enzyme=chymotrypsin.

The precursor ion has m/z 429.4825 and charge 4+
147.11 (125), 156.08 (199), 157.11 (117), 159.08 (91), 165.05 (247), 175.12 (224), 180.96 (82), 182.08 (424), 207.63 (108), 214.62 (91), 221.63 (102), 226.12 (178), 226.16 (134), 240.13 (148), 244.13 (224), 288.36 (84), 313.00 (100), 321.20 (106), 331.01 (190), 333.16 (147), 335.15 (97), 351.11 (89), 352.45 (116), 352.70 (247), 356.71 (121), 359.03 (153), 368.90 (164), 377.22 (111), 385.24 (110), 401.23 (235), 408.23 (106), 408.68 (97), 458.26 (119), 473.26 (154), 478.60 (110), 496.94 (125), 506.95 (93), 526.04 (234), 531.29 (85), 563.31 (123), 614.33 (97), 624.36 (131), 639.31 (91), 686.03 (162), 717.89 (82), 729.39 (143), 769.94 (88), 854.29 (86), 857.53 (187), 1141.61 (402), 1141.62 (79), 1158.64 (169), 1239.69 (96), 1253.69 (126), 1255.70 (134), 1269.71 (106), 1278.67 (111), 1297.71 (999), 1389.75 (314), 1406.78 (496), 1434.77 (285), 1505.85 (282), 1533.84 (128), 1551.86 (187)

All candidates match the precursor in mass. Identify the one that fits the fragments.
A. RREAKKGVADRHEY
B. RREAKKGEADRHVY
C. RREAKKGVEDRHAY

Option B.

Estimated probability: 99%
Ion assignments: b2++ = 157.11, y1 = 182.08, b3++ = 221.63, b5++ = 321.20, b6++ = 385.24, b5-NH3 = 624.36, b12++ = 717.89, b10 = 1141.61, a11 = 1269.71, b11 = 1297.71, a12 = 1406.78, b12 = 1434.77, a13 = 1505.85, b13 = 1533.84